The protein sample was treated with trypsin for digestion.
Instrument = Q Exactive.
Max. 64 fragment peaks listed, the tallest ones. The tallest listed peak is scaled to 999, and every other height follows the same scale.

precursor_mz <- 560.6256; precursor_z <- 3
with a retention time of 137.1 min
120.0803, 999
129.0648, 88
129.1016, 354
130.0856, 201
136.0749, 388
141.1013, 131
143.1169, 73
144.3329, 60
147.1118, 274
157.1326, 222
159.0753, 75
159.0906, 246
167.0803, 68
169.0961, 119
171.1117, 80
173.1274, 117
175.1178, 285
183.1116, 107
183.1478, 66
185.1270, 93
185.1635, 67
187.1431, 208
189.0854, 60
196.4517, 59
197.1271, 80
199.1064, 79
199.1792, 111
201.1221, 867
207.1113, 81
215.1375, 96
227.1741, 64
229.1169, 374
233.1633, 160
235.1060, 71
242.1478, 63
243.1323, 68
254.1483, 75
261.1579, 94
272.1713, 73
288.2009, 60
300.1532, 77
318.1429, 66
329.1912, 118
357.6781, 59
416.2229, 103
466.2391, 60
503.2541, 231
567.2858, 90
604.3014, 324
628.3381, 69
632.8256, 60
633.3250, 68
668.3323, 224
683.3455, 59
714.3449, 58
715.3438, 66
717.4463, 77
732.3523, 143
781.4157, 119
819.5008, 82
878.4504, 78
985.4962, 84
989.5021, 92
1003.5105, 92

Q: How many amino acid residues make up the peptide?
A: 16 residues in total.

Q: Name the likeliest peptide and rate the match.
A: {"DLFSTLGTLQTSSPGR": "firm, 99%"}

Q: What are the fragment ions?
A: 120.08 (imm(F)), 143.12 (internal-LG-28), 159.08 (internal-GT), 171.11 (internal-LG), 175.12 (y1), 187.14 (internal-TL-28), 189.09 (internal-ST), 197.13 (internal-TL-18), 201.12 (a2), 207.11 (internal-FS-28), 215.14 (internal-TL), 229.12 (b2), 233.16 (internal-LF-28), 235.11 (internal-FS), 242.15 (internal-LQ), 261.16 (internal-LF), 329.19 (y3), 357.68 (y7-18^2), 416.22 (y4), 503.25 (y5), 604.30 (y6), 714.34 (y7-18), 732.35 (y7), 985.50 (y10-18), 1003.51 (y10)

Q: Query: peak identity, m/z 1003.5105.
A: m/z 1003.5105, ion y10, the last 10 residues (GTLQTSSPGR), charge 1+.